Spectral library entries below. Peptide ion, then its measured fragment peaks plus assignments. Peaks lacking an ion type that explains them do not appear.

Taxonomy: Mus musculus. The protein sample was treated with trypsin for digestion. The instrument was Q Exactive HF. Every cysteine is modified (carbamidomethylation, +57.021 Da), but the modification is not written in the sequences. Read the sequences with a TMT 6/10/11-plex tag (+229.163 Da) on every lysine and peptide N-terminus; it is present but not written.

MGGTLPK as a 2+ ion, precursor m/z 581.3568
230.170 = 999 [intact tag]
473.328 = 384 [y2]
576.301 = 227 [b4]
376.275 = 191 [y1]
689.385 = 100 [b5]
548.306 = 73 [a4]
661.388 = 64 [a5]
333.216 = 61 [a1]
361.211 = 57 [b1]
475.254 = 53 [b3]
801.504 = 45 [y6]
586.412 = 43 [y3]
418.232 = 32 [b2]
558.291 = 14 [b4-H2O]
Reliability: confident

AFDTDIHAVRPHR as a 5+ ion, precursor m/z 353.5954
120.081 = 999 [imm(F)]
230.170 = 874 [intact tag]
301.207 = 687 [b1]
273.212 = 377 [a1]
175.119 = 329 [y1]
368.222 = 232 [y6++]
436.752 = 143 [y7++]
448.275 = 120 [b2]
209.103 = 101 [HA internal]
550.807 = 97 [y9++]
409.231 = 94 [y3]
718.411 = 90 [y6-NH3]
189.087 = 81 [DT-CO internal]
493.293 = 78 [y8++]
199.071 = 73 [DT-H2O internal]
251.150 = 57 [IH internal]
392.204 = 57 [y3-NH3]
428.237 = 55 [y7-NH3++]
181.108 = 53 [HA-CO internal]
291.503 = 51 [y7+++]
217.082 = 51 [DT internal]
647.373 = 50 [y5-NH3]
420.281 = 49 [a2]
158.092 = 29 [y1-NH3]
157.108 = 24 [y1-H2O]
223.155 = 22 [IH-CO internal]
548.305 = 18 [y4-NH3]
Reliability: confident